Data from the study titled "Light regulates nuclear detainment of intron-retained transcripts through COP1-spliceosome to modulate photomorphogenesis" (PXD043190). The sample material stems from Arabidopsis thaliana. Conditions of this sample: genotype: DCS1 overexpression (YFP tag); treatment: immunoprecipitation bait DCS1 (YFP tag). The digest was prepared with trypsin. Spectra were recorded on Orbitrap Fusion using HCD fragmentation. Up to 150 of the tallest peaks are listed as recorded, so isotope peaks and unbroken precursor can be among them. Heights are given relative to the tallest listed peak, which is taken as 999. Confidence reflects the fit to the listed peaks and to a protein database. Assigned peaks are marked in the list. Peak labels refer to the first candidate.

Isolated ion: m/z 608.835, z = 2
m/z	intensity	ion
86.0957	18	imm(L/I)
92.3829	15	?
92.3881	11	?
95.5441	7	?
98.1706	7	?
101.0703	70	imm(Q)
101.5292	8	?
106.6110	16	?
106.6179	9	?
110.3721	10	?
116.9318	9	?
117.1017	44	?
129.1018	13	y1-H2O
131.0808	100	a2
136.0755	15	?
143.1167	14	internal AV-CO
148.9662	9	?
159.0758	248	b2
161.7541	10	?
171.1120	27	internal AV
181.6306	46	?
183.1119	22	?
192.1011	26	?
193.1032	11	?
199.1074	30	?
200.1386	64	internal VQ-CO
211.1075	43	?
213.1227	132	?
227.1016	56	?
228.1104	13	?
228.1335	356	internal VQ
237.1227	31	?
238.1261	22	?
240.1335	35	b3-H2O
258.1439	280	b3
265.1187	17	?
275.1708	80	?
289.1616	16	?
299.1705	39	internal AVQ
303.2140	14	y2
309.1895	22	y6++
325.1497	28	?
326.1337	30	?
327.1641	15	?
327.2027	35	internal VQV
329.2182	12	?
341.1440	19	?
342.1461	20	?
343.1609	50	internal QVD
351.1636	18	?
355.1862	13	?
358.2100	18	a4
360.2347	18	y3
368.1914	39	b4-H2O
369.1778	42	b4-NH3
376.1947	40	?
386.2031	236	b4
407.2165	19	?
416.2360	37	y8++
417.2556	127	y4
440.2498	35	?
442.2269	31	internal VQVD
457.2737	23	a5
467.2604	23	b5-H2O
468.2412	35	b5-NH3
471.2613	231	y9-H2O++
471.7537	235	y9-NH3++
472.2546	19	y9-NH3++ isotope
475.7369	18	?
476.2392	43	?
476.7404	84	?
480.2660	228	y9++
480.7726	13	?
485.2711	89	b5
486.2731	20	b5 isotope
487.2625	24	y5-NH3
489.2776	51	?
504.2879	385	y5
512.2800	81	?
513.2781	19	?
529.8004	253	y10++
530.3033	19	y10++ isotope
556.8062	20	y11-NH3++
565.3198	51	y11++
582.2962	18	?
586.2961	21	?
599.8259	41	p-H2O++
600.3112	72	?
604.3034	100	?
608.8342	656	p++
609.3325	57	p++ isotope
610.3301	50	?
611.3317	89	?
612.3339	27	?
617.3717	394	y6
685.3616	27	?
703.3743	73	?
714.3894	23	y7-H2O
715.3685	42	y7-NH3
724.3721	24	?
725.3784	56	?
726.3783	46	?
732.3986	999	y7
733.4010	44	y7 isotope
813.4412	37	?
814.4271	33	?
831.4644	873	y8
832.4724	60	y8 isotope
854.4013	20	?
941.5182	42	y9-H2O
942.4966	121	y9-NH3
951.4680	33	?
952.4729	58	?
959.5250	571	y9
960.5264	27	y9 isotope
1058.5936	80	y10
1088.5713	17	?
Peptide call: SAVQVDISGGRK (99%)
Mods: none
Calculated mass: 1215.6571 Da
Bond coverage: 10 of 11
Protein match: Small ribosomal subunit protein eS7z (RPS7A, Q9C514)
Residues: 48-59
Organism: Arabidopsis thaliana
Specificity: one end was not made by the enzyme
Stretches of unproven order: R11-K12